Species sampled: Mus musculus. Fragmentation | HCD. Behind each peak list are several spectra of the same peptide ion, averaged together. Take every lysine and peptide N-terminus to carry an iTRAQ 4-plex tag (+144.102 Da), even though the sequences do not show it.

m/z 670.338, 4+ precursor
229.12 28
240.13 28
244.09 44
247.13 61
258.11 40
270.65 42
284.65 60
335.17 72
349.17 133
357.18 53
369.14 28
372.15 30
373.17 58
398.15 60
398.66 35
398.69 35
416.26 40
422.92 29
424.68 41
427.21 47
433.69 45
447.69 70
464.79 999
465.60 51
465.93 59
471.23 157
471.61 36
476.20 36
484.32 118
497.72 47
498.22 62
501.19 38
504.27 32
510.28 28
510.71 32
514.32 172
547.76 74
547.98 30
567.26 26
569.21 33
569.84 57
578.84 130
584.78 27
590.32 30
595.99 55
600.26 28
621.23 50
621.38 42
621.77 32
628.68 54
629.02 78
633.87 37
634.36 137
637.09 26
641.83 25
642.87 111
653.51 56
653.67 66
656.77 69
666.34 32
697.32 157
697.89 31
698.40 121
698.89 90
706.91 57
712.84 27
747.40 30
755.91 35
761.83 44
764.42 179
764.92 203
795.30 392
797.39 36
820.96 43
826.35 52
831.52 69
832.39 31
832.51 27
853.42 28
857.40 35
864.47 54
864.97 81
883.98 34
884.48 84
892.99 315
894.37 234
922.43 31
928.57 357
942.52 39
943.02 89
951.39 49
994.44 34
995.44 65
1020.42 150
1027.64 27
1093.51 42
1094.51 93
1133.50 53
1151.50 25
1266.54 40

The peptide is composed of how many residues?
Number of residues: 23.

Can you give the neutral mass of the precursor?
Taking the proton mass 1.00728 off the m/z and then multiplying by 4 gives 2677.323 Da.

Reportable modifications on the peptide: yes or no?
Yes, modified as follows: phosphorylation on S4.

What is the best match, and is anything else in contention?
EGAS(ph)PEVGSLDQQEVPPLHPVIR 0.99

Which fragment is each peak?
229.12	internal EV
244.09	internal DQ
258.11	internal QE
357.18	internal LDQ
372.15	internal DQQ
373.17	internal EVGS
416.26	y7++
464.79	y8++
471.23	b4-H3PO4
471.61	y12+++
484.32	y4
501.19	internal DQQE
514.32	y9++
569.21	b4
569.84	y10-H2O++
578.84	y10++
621.38	y5
628.68	y17+++
629.02	y17+++ 13C
633.87	y11-H2O++
634.36	y11-NH3++
642.87	y11++
697.32	b6-H3PO4
697.89	y12-H2O++
706.91	y12++
755.91	y13-NH3++
764.42	y13++
764.92	y13++ 13C
795.30	b6
820.96	y14++
831.52	y7
853.42	b8-H3PO4
864.47	y15++
864.97	y15++ 13C
883.98	y16-H2O++
884.48	y16-NH3++
892.99	y16++
894.37	b7
928.57	y8
942.52	y17++
951.39	b8
1020.42	b9-H2O
1027.64	y9
1133.50	b10-H2O
1151.50	b10
1266.54	b11

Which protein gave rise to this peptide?
Thyroxine-binding globulin (Serpina7, P61939), residues 367 to 389.

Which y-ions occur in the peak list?
y4, y5, y7, y8, y9, y10, y11, y12, y13, y14, y15, y16 and y17.